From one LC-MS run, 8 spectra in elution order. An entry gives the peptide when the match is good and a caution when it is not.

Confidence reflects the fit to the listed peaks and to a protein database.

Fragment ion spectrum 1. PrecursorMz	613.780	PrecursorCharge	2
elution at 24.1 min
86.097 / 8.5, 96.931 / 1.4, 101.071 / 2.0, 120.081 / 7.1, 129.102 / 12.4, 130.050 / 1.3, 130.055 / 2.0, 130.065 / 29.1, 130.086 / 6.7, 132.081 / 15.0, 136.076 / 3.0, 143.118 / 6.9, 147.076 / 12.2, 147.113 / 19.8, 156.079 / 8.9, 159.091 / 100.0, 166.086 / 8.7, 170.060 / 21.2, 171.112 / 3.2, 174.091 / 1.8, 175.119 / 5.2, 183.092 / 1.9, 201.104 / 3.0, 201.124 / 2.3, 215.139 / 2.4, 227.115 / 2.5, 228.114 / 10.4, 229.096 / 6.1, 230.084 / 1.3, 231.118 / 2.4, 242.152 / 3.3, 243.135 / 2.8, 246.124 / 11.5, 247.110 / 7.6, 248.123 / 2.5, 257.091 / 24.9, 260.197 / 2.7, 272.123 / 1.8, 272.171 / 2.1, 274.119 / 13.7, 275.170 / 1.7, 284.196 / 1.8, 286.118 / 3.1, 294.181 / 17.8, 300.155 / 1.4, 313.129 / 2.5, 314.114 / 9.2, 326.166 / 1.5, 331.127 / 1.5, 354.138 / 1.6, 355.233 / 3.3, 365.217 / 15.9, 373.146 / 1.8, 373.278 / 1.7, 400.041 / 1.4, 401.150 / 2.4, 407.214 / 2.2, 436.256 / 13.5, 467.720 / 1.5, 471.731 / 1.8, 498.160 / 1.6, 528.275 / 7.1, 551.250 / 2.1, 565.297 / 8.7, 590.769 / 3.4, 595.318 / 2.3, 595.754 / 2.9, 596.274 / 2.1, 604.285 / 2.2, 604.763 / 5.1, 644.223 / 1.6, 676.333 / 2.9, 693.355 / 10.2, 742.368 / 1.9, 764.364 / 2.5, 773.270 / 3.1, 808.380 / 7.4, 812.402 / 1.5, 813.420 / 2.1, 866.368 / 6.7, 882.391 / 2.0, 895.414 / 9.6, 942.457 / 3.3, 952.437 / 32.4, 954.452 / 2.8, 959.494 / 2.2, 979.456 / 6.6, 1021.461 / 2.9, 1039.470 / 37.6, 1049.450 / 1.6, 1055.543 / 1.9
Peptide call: WSGSDQEAAFK picked at isotope +1 - 0.99
Marked peaks:
mz,ion
159.091,imm W
1039.470,y10
952.437,y9
147.113,y1
294.181,y2
365.217,y3
274.119,b2
436.256,y4
129.102,y1-H2O
246.124,a2
693.355,y6
895.414,y8
565.297,y5
808.380,y7
120.081,imm F
130.086,y1-NH3
604.763,precursor-NH3 2+
773.270,b7-NH3
1021.461,y10-H2O
676.333,y6-NH3
313.129,b3-H2O
101.071,imm Q
272.123,internal EAA
467.720,y9-H2O 2+
331.127,internal SDQ

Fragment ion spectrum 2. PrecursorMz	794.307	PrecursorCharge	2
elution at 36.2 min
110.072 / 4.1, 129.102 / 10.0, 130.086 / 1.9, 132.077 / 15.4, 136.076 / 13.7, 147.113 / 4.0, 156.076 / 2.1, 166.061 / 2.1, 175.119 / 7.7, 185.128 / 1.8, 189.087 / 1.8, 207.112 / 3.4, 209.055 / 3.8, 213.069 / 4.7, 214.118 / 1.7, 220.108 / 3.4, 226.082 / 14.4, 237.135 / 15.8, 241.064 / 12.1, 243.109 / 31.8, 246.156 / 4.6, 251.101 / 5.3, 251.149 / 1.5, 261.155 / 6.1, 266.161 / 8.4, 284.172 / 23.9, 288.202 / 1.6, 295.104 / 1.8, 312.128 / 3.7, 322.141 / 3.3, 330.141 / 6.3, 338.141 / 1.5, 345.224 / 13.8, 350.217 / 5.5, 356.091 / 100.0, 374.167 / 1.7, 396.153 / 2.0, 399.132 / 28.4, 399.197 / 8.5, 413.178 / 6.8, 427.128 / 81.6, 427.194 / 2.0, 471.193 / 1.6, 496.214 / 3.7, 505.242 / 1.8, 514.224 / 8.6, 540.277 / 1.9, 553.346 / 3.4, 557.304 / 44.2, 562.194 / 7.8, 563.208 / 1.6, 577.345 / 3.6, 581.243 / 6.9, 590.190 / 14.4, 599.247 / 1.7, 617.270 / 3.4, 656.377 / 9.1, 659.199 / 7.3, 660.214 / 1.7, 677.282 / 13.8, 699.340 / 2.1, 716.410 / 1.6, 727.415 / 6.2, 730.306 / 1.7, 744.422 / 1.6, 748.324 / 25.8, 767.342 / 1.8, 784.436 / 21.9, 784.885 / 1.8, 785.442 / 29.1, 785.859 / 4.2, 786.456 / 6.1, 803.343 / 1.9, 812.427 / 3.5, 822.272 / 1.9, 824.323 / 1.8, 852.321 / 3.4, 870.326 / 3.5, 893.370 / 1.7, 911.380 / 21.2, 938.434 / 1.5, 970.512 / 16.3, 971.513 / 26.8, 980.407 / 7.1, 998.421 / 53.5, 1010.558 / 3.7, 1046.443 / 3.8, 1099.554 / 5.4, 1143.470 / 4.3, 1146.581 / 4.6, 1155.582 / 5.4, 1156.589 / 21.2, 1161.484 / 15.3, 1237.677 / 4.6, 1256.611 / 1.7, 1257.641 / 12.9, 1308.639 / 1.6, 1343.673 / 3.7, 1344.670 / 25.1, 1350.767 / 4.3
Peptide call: C[Pyro-carbamidomethyl]PDAYSYAYDDHK - 0.75 or anything else - 0.25
Marked peaks:
mz,ion
356.091,b3
427.128,b4
998.421,y8
399.132,a4
748.324,y6
284.172,y2
911.380,y7
1161.484,y9
590.190,b5
677.282,y5
136.076,imm Y
241.064,b2
129.102,y1-H2O
514.224,y4
399.197,y3
266.161,y2-H2O
562.194,a5
980.407,y8-H2O
581.243,y9 2+
251.101,internal YS
213.069,a2
1143.470,y9-H2O
110.072,imm H
147.113,y1
496.214,y4-H2O
322.141,internal AYS
822.272,b7-H2O
130.086,y1-NH3
730.306,y6-H2O
893.370,y7-H2O

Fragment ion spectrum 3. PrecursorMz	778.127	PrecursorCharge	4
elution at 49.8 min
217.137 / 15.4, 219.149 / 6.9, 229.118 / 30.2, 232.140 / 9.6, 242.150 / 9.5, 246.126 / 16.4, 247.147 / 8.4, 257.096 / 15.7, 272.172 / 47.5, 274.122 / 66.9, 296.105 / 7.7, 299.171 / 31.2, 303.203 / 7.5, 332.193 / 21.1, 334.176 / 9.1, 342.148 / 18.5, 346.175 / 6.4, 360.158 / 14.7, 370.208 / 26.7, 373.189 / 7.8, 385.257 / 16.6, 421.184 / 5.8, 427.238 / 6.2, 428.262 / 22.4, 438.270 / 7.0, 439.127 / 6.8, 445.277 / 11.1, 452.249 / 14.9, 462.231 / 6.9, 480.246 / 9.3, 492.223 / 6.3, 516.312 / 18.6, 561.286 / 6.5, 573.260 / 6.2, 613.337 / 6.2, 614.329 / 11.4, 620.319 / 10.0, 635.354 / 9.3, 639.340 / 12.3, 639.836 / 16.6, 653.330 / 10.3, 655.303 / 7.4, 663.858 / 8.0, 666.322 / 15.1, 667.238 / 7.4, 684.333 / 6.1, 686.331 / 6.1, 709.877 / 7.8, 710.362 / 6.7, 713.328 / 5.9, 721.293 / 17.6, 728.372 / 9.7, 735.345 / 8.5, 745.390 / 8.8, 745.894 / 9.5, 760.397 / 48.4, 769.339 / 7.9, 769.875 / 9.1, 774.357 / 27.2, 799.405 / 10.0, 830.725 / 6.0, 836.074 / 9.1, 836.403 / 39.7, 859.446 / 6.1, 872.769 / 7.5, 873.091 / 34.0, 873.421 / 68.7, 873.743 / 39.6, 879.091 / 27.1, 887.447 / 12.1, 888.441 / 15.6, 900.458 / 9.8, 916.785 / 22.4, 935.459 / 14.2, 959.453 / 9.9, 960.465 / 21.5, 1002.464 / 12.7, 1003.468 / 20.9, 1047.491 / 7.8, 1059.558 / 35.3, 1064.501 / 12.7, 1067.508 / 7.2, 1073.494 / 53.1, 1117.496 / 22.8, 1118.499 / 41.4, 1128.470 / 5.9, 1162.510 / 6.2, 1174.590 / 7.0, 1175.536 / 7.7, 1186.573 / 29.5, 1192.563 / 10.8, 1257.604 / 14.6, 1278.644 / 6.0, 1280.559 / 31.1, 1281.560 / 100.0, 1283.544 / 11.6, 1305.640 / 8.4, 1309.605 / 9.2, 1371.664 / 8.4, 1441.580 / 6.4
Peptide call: EVMIQC[Carbamidomethyl]EEDQKN[Deamidated]IALLQESLDKANC[Carbamidomethyl]K picked at isotope +2 - 0.45 or EVMIQC[Carbamidomethyl]EEDQKNIALLQESLDKANC[Carbamidomethyl]K picked at isotope +3 - 0.40 or anything else - 0.15
Either deamidation, or the instrument picked a heavier isotope.
Marked peaks for the first candidate:
mz,ion
836.403,y21 3+
229.118,b2
879.091,y22 3+
916.785,y23 3+
960.465,y24 3+
342.148,b3-H2O
360.158,b3
935.459,y8
1064.501,y9
1192.563,y10
653.330,y11 2+
620.319,y5
745.894,y13 2+ isotope
1309.605,y22-NH3 2+
745.390,y13 2+
735.345,y6
1305.640,y11
1047.491,y9-NH3
709.877,y12 2+
1175.536,y10-NH3
872.769,b22 3+
492.223,y4
859.446,y15 2+
421.184,y3

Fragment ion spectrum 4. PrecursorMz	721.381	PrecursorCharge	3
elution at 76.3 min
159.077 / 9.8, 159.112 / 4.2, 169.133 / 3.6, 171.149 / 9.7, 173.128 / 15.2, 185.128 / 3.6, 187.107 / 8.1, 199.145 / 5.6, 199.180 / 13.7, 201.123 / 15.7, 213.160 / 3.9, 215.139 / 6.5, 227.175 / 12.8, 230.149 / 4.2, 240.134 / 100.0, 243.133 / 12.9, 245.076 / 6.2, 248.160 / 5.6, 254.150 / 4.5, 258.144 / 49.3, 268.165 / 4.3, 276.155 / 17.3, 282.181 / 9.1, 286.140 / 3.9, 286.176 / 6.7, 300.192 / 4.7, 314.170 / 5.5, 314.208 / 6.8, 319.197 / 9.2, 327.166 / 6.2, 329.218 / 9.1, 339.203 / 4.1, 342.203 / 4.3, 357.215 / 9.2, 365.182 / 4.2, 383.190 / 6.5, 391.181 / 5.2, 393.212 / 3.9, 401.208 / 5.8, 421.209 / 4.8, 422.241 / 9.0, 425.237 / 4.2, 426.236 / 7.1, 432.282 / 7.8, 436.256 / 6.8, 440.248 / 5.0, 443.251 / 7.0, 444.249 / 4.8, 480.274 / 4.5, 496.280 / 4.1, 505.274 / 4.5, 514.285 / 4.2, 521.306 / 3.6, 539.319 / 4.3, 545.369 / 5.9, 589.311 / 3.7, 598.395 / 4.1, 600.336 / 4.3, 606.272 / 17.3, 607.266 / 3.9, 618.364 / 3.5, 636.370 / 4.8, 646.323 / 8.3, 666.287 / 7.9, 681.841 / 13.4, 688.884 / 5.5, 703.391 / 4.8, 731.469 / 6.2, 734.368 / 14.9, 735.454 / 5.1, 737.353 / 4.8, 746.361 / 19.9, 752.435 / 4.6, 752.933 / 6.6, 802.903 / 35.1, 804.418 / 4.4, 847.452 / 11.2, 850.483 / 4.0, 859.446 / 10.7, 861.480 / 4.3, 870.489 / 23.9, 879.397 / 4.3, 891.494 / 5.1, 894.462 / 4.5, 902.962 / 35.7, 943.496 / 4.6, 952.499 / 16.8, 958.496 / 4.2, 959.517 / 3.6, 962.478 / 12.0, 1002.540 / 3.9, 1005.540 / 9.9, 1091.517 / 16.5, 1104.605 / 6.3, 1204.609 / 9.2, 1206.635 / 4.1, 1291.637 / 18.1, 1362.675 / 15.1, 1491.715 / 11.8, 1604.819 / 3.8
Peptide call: ASVVSIIEASLEDIKSQDEK picked at isotope +1 - 0.99
Marked peaks:
mz,ion
240.134,b3-H2O
258.144,b3
902.962,y16 2+
802.903,y14 2+
870.489,b9
746.361,y13 2+
1291.637,y11
606.272,y5
276.155,y2
952.499,y17 2+
1091.517,y9
201.123,internal SI
173.128,internal SI-CO
1362.675,y12
734.368,y6
199.180,internal II-CO
681.841,y12 2+
243.133,internal IE
227.175,internal II
962.478,y8
1491.715,y13
847.452,y7
859.446,y15 2+
159.077,b2
171.149,internal VV-CO
1204.609,y10
357.215,b4
329.218,a4
282.181,internal VSI-H2O
646.323,y11 2+
187.107,internal SV
426.236,b5-H2O
443.251,internal SIIE
314.208,internal SII
286.176,internal SVV
215.139,internal IE-CO
245.076,internal ED
199.145,internal VV
314.170,internal IEA
391.181,y3
737.353,y13-H2O 2+
444.249,b5
300.192,internal VSI
943.496,b18 2+
268.165,internal SVV-H2O
539.319,b6-H2O
159.112,internal SV-CO
230.149,a3
339.203,b4-H2O

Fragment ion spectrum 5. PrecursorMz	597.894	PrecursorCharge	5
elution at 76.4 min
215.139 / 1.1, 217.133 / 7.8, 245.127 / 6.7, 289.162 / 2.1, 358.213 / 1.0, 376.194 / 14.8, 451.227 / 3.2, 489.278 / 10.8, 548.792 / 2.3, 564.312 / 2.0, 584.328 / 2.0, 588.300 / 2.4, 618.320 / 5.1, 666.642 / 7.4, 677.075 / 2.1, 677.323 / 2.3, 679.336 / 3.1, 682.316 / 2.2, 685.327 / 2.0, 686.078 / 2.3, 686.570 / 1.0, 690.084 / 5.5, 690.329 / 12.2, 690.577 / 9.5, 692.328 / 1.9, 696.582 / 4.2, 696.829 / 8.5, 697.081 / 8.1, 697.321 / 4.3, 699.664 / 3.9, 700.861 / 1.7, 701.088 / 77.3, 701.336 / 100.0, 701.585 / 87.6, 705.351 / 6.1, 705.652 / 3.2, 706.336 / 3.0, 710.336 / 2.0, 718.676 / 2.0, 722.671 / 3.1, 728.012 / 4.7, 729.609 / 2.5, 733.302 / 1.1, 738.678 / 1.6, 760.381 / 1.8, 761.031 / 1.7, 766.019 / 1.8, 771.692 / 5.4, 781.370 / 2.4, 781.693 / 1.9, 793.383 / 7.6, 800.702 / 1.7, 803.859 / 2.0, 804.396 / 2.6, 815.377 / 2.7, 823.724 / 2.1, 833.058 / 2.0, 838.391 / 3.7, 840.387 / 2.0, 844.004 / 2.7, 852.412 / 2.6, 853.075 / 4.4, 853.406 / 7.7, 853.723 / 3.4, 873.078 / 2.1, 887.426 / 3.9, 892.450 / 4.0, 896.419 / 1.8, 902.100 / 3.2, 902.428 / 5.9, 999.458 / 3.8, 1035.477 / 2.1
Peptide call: no reliable match

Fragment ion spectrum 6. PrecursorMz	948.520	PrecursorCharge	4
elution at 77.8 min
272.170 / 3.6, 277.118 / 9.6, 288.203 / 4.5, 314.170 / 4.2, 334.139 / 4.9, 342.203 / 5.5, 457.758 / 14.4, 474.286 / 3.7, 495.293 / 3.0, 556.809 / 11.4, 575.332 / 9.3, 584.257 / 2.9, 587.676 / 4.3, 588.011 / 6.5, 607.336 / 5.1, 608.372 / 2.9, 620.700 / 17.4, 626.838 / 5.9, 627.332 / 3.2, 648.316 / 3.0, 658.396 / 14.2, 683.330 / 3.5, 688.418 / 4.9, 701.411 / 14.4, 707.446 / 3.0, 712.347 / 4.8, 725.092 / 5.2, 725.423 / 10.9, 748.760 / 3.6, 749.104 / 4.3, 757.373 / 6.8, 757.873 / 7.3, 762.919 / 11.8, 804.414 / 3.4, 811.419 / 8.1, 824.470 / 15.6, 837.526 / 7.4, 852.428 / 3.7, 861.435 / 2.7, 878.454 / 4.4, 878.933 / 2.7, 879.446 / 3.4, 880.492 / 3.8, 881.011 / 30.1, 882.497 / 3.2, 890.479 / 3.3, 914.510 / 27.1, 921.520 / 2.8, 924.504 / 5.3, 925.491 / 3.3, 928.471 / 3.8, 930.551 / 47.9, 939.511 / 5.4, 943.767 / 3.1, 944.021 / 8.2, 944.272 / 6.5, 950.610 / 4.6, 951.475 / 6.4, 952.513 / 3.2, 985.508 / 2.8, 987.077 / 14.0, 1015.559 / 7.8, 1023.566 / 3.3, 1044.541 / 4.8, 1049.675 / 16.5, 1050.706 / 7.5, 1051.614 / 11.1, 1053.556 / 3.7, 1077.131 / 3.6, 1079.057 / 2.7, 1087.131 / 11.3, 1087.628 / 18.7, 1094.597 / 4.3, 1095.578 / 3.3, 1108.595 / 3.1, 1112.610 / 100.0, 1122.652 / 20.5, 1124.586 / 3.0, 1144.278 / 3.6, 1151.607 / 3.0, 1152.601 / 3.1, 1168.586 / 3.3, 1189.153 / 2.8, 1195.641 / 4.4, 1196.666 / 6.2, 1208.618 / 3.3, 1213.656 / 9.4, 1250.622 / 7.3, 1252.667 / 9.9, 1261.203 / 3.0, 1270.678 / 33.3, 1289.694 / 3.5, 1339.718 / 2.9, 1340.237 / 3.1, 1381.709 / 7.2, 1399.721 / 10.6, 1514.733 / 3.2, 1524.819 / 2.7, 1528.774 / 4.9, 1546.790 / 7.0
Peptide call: ITKPVQAVLVKPDEEIVLEAAFEGTPTPEITWLR picked at isotope +1 - 0.99
Marked peaks:
mz,ion
1112.610,y9
930.551,b17 2+
1270.678,y11
881.011,b16 2+
914.510,y7
1122.652,b21 2+
1087.628,b20 2+ isotope
620.700,b17 3+
1049.675,b10
824.470,b15 2+
701.411,b19 3+
457.758,y7 2+
658.396,b18 3+
987.077,b18 2+
556.809,y9 2+
1087.131,b20 2+
1051.614,b19 2+
725.423,b20 3+ isotope
1399.721,y12
1252.667,y11-H2O
277.118,internal FE
1213.656,y10
575.332,y4
944.021,precursor-NH3 4+
1015.559,y8
837.526,b8
1381.709,y12-H2O
1546.790,y13
588.011,b16 3+ isotope
944.272,precursor-NH3 4+ isotope
626.838,y11-H2O 2+
342.203,internal EIV
725.092,b20 3+
607.336,y10 2+
1528.774,y13-H2O
334.139,internal FEG
688.418,y5
950.610,b9
288.203,y2
1195.641,y10-H2O
587.676,b16 3+
1094.597,y9-H2O
314.170,internal LEA
474.286,y3
748.760,b21 3+
683.330,internal PDEEIV
1095.578,y9-NH3
627.332,y11-NH3 2+
943.767,precursor-H2O 4+
495.293,internal PVQAV
584.257,internal PDEEI
1339.718,b25 2+

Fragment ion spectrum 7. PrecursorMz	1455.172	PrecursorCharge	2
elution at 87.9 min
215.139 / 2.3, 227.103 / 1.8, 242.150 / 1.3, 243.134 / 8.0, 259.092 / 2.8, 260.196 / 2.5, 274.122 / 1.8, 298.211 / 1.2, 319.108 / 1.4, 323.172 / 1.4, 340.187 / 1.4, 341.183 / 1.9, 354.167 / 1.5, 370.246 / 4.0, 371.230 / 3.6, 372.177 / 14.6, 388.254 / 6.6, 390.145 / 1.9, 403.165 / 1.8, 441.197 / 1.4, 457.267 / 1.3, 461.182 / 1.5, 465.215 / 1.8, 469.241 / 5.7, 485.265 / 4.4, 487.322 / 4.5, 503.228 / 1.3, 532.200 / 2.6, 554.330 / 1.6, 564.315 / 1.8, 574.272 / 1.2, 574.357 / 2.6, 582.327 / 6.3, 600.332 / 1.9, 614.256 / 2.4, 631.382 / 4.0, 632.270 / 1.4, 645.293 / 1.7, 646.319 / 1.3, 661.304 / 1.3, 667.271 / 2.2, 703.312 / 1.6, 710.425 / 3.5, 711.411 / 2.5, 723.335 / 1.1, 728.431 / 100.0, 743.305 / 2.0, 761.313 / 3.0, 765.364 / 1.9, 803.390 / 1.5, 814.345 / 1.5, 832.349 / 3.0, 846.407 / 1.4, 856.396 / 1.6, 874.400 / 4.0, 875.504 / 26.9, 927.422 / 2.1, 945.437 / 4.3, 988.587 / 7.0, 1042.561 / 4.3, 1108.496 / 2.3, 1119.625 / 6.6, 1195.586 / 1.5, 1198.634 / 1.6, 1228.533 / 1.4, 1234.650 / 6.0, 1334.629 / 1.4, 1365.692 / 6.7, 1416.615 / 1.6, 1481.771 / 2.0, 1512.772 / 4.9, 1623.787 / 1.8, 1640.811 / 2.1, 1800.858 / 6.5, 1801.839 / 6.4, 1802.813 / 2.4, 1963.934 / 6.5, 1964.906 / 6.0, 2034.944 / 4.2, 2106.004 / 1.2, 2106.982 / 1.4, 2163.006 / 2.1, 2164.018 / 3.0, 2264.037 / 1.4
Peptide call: IEELC[Carbamidomethyl]TGAAYC[Carbamidomethyl]QFMDMLFPGSVQLK picked at isotope +1 - 0.99
Marked peaks:
mz,ion
728.431,y7
875.504,y8
372.177,b3
243.134,b2
988.587,y9
1365.692,y12
388.254,y3
1119.625,y10
1800.858,y15
1963.934,y16
582.327,internal PGSVQL
1234.650,y11
469.241,internal PGSVQ
1512.772,y13
487.322,y4
485.265,b4
945.437,b9
2034.944,y17
874.400,b8
370.246,y3-H2O
631.382,y6
371.230,y3-NH3
710.425,y7-H2O
2164.018,y19 isotope
259.092,internal EE
574.357,y5
260.196,y2
711.411,y7-NH3
215.139,a2
1108.496,b10
927.422,b9-H2O
1640.811,y14
2163.006,y19
390.145,internal C[Carbamidomethyl]TGA
341.183,internal PGSV
1623.787,y14-NH3
274.122,internal LC[Carbamidomethyl]
403.165,internal ELC[Carbamidomethyl]
645.293,b5
856.396,b8-H2O
354.167,b3-H2O
319.108,internal C[Carbamidomethyl]TG
2264.037,y20
846.407,a8
242.150,internal QL
457.267,a4
2106.004,y18

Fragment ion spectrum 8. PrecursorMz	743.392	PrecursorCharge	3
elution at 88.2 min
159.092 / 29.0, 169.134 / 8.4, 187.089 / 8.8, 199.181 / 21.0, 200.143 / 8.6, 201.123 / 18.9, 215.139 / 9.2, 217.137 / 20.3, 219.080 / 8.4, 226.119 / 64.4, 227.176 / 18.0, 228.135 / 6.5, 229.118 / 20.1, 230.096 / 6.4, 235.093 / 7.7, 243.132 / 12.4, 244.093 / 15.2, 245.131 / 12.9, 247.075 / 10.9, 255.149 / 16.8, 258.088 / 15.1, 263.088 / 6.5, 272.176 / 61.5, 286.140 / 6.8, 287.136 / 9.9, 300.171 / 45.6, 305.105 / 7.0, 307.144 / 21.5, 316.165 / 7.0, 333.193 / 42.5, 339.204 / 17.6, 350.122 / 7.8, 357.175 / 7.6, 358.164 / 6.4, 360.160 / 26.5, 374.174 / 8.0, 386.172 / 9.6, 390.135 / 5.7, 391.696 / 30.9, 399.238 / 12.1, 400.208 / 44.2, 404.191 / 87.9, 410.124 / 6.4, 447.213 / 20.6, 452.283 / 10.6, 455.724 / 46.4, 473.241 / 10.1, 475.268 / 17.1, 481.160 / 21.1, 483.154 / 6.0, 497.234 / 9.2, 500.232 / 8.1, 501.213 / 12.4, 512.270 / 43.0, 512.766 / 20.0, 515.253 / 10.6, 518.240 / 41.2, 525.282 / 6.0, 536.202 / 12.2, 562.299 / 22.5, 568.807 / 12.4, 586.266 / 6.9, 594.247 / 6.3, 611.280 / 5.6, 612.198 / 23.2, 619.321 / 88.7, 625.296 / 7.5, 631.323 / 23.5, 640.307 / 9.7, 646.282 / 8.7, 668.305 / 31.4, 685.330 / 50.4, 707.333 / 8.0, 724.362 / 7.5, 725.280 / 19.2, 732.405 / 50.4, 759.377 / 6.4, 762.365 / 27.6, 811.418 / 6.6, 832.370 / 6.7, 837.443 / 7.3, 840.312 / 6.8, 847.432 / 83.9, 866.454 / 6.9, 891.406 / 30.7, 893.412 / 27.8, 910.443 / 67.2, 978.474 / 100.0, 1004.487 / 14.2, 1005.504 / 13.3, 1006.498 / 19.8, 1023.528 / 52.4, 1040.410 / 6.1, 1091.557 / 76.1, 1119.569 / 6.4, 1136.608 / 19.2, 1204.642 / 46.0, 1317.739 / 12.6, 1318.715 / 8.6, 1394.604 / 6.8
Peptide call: WLVDGNPQIILMDIGSAAWK picked at isotope +1 - 0.99
Marked peaks:
mz,ion
978.474,y9
619.321,y6
847.432,y8
1091.557,y10
910.443,b8
226.119,internal PQ
272.176,a2
1023.528,b9
685.330,b6
732.405,y7
1204.642,y11
300.171,b2
333.193,y2
668.305,b6-NH3
159.092,imm W
893.412,b8-NH3
360.160,internal LMD
562.299,y5
199.181,internal II-CO
217.137,internal LM-CO
229.118,internal DI
1006.498,b9-NH3
1136.608,b10
201.123,internal DI-CO
227.176,internal II
339.204,internal PQI
475.268,y4
245.131,internal LM
399.238,b3
247.075,internal MD
473.241,internal ILMD
287.136,internal GSAA
219.080,internal MD-CO
316.165,y2-NH3
286.140,internal DIG

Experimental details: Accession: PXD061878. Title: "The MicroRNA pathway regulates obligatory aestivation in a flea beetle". This one is from Psylliodes chrysocephalus. The sample: material: whole body, adult females (pool of 4). The digest was prepared with trypsin. Spectra were acquired by HCD fragmentation; the instrument was Q Exactive.